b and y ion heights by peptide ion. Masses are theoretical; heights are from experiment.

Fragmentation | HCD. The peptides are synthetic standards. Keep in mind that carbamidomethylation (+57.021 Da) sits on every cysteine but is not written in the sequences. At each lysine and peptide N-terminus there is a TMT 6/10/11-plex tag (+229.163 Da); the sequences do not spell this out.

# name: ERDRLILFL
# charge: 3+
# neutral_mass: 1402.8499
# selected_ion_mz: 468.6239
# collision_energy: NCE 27
132.102 (585) y1+
258.161 (94) b2++
279.170 (453) y2+
315.674 (377) b3++
359.213 (38) b1+
393.725 (132) b4++
450.267 (113) b5++
506.809 (283) b6++
523.329 (57) y8++
563.351 (1000) b7++
636.885 (811) b8++
774.524 (94) y6+
889.551 (19) y7+
$$$$

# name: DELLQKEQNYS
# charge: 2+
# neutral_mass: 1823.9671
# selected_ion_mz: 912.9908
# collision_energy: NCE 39
269.113 (30) y2+
345.197 (870) b1+
474.240 (1000) b2+
587.324 (610) b3+
593.366 (130) b6++
657.887 (180) b7++
700.408 (370) b4+
721.916 (120) b8++
778.938 (170) b9++
828.466 (240) b5+
860.470 (20) b10++
997.515 (70) y6+
1125.574 (40) y7+
1185.724 (20) b6+
1238.658 (40) y8+
1314.767 (10) b7+
1351.742 (10) y9+
1480.785 (10) y10+
$$$$

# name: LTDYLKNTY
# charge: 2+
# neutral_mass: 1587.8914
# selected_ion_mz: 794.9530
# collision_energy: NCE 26
343.254 (370) b1+
444.302 (130) b2+
559.329 (1000) b3+
596.871 (360) b6++
653.892 (340) b7++
704.416 (570) b8++
722.392 (120) b4+
754.430 (220) y4+
835.476 (160) b5+
867.514 (130) y5+
1030.577 (790) y6+
1145.604 (130) y7+
1246.652 (340) y8+
$$$$

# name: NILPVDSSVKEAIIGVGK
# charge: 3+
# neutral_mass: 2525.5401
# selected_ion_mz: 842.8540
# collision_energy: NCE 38
344.213 (526) b1+
376.276 (263) y1+
433.297 (329) y2+
457.297 (737) b2+
532.366 (92) y3+
570.381 (1000) b3+
589.387 (605) y4+
686.950 (132) y9++
702.471 (474) y5+
756.464 (132) b10++
766.502 (66) b5+
780.000 (53) y11++
815.555 (132) y6+
820.985 (290) b11++
823.516 (579) y12++
856.503 (368) b12++
881.030 (92) y13++
881.529 (329) b6+
886.592 (211) y7+
913.045 (263) b13++
969.587 (158) b14++
979.090 (842) y15++
998.098 (79) b15++
1015.635 (158) y8+
1035.632 (158) y16++
1047.632 (53) b16++
1092.174 (53) y17++
1154.662 (53) b9+
$$$$

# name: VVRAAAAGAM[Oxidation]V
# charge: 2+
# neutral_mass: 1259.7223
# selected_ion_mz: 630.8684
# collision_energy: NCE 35
118.086 (60) y1+
265.122 (300) y2+
329.239 (150) b1+
336.159 (40) y3+
363.745 (60) b5++
393.180 (20) y4+
399.263 (100) b6++
428.307 (50) b2+
434.782 (100) b7++
463.293 (300) b8++
464.217 (20) y5+
498.811 (1000) b9++
572.329 (440) b10++
584.408 (30) b3+
655.445 (10) b4+
726.482 (20) b5+
797.519 (40) b6+
925.578 (80) b8+
932.498 (20) y10+
996.615 (170) b9+
$$$$

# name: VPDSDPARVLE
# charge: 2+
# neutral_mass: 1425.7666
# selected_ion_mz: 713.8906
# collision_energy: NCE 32
329.239 (400) b1+
534.288 (50) b8++
541.318 (130) b3+
549.775 (10) y10++
583.822 (20) b9++
640.364 (50) b10++
684.404 (1000) y6+
743.377 (630) b5+
886.463 (130) y8+
911.467 (10) b7+
1001.490 (10) y9+
1098.543 (360) y10+
$$$$

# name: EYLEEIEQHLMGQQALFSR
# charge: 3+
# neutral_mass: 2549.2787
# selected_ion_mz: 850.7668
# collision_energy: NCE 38
175.119 (160) y1+
262.151 (100) y2+
359.213 (170) b1+
409.219 (110) y3+
522.276 (200) b2+
593.341 (110) y5+
635.360 (230) b3+
644.335 (50) y11++
700.848 (220) b9++
721.399 (60) y6+
757.390 (80) b10++
764.403 (340) b4+
849.458 (100) y7+
893.445 (1000) b5+
906.479 (550) y8+
1006.529 (410) b6+
1037.520 (840) y9+
1135.572 (400) b7+
1150.604 (520) y10+
1263.631 (330) b8+
1287.663 (170) y11+
1415.721 (40) y12+
$$$$

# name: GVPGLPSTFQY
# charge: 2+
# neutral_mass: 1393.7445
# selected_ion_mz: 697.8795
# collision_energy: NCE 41
182.081 (80) y1+
287.192 (200) b1+
310.140 (30) y2+
386.260 (730) b2+
483.313 (30) b3+
540.334 (740) b4+
653.418 (1000) b5+
750.471 (10) b6+
837.503 (70) b7+
938.551 (50) b8+
$$$$

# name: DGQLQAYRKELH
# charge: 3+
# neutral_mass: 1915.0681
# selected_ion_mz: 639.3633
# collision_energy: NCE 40
156.077 (1000) y1+
269.161 (80) y2+
345.197 (330) b1+
402.219 (90) b2+
530.277 (410) b3+
581.314 (60) b8++
637.364 (20) y8++
643.361 (170) b4+
693.906 (20) y9++
771.420 (160) b5+
786.446 (120) y11++
824.465 (20) b10++
842.457 (100) b6+
1005.520 (30) b7+
1161.621 (20) b8+
$$$$

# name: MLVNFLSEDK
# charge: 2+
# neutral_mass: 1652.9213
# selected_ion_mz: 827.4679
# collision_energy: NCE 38
361.211 (750) b1+
376.276 (1000) y1+
474.295 (710) b2+
491.303 (220) y2+
573.363 (390) b3+
620.345 (140) y3+
687.406 (360) b4+
707.377 (320) y4+
820.461 (190) y5+
834.474 (240) b5+
947.559 (170) b6+
967.530 (120) y6+
1034.591 (60) b7+
1081.573 (200) y7+
1163.633 (30) b8+
1180.641 (120) y8+
1278.660 (140) b9+
1293.725 (100) y9+
$$$$

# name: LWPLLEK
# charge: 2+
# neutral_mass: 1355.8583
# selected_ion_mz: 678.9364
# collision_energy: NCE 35
343.254 (808) b1+
376.276 (252) y1+
414.773 (40) y5++
505.318 (192) y2+
507.813 (40) y6++
529.334 (535) b2+
618.402 (212) y3+
626.386 (20) b3+
731.486 (111) y4+
739.470 (91) b4+
828.539 (1000) y5+
852.555 (71) b5+
981.597 (61) b6+
1014.619 (364) y6+
$$$$